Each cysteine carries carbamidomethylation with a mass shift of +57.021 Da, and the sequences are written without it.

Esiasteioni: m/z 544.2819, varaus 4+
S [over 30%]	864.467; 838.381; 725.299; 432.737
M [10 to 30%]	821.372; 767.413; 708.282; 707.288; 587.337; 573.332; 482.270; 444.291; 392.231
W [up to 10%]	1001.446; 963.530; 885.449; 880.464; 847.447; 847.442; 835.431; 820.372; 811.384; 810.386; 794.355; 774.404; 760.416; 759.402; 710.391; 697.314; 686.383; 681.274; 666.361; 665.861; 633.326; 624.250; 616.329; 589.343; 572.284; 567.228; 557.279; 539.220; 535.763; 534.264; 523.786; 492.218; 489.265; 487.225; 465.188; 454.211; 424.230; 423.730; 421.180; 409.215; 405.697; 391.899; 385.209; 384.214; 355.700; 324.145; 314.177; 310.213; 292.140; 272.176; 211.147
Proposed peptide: NEWHGTIYPIVPGHEIVGR
How sure: very strong
Close rivals: -
Molecular formula: C100H148N28O27
Precursor mass error: -3.8 ppm
Cleavages seen: 11 of 18
Neutral mass: 2173.098 Da
Order not shown by the fragments: N1-H4, P9-I10, I16-R19
Fragment assignments:
| m/z | ion |
|---|---|
| 292.140 | internal PGH |
| 310.213 | internal PIV |
| 314.177 | y3-NH3 |
| 324.145 | internal WH |
| 355.700 | y6(2+) |
| 384.214 | y7(2+) |
| 391.899 | y11(3+) |
| 409.215 | internal HGTI |
| 421.180 | internal PGHE |
| 423.730 | y8-H2O(2+) |
| 424.230 | y8-H2O(2+) iso1 |
| 432.737 | y8(2+) |
| 444.291 | y4 |
| 482.270 | y9(2+) |
| 492.218 | b8-H2O(2+) |
| 534.264 | internal PGHEI |
| 567.228 | b4 |
| 573.332 | y5 |
| 587.337 | y11(2+) |
| 624.250 | b5 |
| 707.288 | b6-H2O |
| 710.391 | y6 |
| 725.299 | b6 |
| 767.413 | y7 |
| 810.386 | a7 |
| 811.384 | a7 iso1 |
| 820.372 | b7-H2O |
| 838.381 | b7 |
| 847.442 | y8-NH3 |
| 864.467 | y8 |
| 963.530 | y9 |
| 1001.446 | b8 |

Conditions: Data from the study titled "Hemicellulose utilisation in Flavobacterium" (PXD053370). The sample is from Flavobacterium sp. F52. The sample: material: whole cells; medium: minimal A medium with glucose. Peptides were produced with trypsin as the protease. MS/MS acquired on Orbitrap Fusion.